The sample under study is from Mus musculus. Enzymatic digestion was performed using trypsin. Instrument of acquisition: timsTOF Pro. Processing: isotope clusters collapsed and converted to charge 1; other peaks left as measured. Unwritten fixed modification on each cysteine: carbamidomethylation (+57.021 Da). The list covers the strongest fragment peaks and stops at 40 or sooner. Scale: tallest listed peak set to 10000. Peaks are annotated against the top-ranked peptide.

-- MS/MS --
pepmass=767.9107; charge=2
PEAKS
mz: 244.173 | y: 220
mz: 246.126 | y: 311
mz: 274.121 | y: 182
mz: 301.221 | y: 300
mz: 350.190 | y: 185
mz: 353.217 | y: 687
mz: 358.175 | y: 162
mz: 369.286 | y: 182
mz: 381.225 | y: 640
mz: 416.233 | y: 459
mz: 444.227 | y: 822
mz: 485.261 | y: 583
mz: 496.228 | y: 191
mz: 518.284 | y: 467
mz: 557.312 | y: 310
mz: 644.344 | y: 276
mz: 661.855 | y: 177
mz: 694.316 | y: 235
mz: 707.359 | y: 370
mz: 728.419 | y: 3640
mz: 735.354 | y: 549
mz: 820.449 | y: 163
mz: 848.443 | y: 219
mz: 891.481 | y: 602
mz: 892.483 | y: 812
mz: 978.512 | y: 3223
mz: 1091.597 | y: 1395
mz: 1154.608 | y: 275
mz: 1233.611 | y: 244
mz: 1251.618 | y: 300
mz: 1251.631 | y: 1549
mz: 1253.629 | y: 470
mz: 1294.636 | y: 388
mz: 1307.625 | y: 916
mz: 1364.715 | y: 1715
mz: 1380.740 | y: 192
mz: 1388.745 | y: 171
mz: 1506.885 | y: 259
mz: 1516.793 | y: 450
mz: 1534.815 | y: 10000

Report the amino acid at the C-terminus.
Lysine, K.

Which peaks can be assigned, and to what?
y(3)+ +HPK = 381.225; y(4)+ +H = 518.284; y(6)+ +PL = 728.419; y(7)+ +Y = 891.481; y(8)+ +S = 978.512; y(9)+ +I = 1091.597; y(10)+ +C = 1251.631; y(11)+ +I = 1364.715; b(4)+ = 444.227; b(5)+ +I = 557.312; b(6)+ +S = 644.344; b(10)+ = 1154.608; y(10)-H2O+ = 1233.611; a(4)+ = 416.233; parent+ = 1534.815; int(IC-CO) = 246.126; int(IC) = 274.121; int(PLHH) = 485.261

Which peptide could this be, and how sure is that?
1. GLICISYPLHHPK (confidence 0.99)

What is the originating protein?
Testis-expressed protein 30 (Tex30, Q3TUU5), residues 126 to 138.

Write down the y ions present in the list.
y3, y4, y6, y7, y8, y9, y10 and y11.

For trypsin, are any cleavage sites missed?
The peptide contains none.